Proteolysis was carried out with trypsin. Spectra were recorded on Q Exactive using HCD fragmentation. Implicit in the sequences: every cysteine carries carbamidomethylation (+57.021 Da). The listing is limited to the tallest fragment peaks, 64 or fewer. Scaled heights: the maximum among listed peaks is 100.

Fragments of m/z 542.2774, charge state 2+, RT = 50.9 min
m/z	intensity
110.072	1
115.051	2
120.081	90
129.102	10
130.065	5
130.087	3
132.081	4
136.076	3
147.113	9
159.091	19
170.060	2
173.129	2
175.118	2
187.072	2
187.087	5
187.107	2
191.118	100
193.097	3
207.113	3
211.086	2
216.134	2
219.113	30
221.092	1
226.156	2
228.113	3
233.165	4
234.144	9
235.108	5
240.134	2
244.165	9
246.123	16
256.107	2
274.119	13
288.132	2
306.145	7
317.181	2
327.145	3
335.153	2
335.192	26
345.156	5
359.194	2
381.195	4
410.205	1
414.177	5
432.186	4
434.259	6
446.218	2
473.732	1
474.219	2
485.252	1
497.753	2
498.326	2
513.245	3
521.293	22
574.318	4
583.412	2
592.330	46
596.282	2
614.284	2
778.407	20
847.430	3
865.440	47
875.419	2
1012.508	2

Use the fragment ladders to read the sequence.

The precursor's neutral mass is 1082.540 Da, given m/z 542.2774 and charge 2+.

Reading the y ions from the C-terminus, with water plus a proton (19.018) as the start:
y1 147.113: +128.095 = K
y2 234.144: +87.031 = S
y3 335.192: +101.048 = T
y4 434.259: +99.067 = V
y5 521.293: +87.034 = S
y6 592.330: +71.037 = A
y7 778.407: +186.077 = W
y8 865.440: +87.033 = S
y9 1012.508: +147.068 = F
From the final y ion to the whole peptide (MH+): 71.04 = A

For the b series, read from the N-terminus and start from a proton (1.007):
b2 219.113: +218.106 = a gap, perhaps A + F
b3 306.145: +87.032 = S

AFSWASVTSK is the matched peptide, and its calculated mass is 1082.540 Da.

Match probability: 99%
Peaks accounted for: 147.113 -> y1, 234.144 -> y2, 335.192 -> y3, 434.259 -> y4, 521.293 -> y5, 592.330 -> y6, 778.407 -> y7, 865.440 -> y8, 1012.508 -> y9, 219.113 -> b2, 306.145 -> b3, 129.102 -> y1-18, 130.087 -> y1-17, 216.134 -> y2-18, 317.181 -> y3-18, 574.318 -> y6-18, 381.195 -> y7-17(2+), 847.430 -> y8-18, 497.753 -> y9-18(2+), 288.132 -> b3-18, 191.118 -> a2, 187.107 -> internal SV, 207.113 -> internal FS-28, 235.108 -> internal FS, 246.123 -> internal SW-28, 256.107 -> internal SW-18, 274.119 -> internal SW, 327.145 -> internal SWA-18, 345.156 -> internal SWA, 359.194 -> internal ASVT, 432.186 -> internal SWAS, 120.081 -> immonium F, 159.091 -> immonium W